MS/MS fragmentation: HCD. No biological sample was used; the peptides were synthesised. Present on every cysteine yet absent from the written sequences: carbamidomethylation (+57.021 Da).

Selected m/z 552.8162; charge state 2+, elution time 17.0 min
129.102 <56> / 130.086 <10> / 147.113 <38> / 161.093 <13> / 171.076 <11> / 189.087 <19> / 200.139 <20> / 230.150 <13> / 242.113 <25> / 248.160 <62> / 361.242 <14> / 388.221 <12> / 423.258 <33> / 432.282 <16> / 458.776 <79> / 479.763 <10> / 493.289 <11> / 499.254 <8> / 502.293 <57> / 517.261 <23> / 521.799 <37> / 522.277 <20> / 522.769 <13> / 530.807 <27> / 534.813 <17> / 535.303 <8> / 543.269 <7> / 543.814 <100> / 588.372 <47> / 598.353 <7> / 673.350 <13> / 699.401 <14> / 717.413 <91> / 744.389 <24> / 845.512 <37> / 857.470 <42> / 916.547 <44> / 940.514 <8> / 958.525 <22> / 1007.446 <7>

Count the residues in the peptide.
A total of 11 residues.

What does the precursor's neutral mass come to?
1103.618 Da, i.e. (m/z − 1.00728) × 2.

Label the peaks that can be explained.
y1-H2O (129.102), y1-NH3 (130.086), y1 (147.113), a2 (161.093), b2-H2O (171.076), b2 (189.087), int(AK) (200.139), y2-H2O (230.150), b3-H2O (242.113), y2 (248.160), y3 (361.242), b4 (388.221), y8++ (423.258), y4 (432.282), y9++ (458.776), b10++ (479.763), y10-H2O++ (493.289), b5-H2O (499.254), y10++ (502.293), b5 (517.261), parent-H2O++ (543.814), y6 (588.372), b7 (673.350), y7-H2O (699.401), y7 (717.413), b8 (744.389), y8 (845.512), b9 (857.470), y9 (916.547), b10-H2O (940.514), b10 (958.525)

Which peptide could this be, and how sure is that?
TSAKEGVALTK
Estimated probability: 99%
Also possible: none

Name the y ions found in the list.
y1, y2, y3, y4, y6, y7, y8, y9 and y10.

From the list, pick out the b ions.
b2, b4, b5, b7, b8, b9 and b10.

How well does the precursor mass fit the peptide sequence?
Referenced to the computed m/z of 552.8166, the error is -0.7 ppm.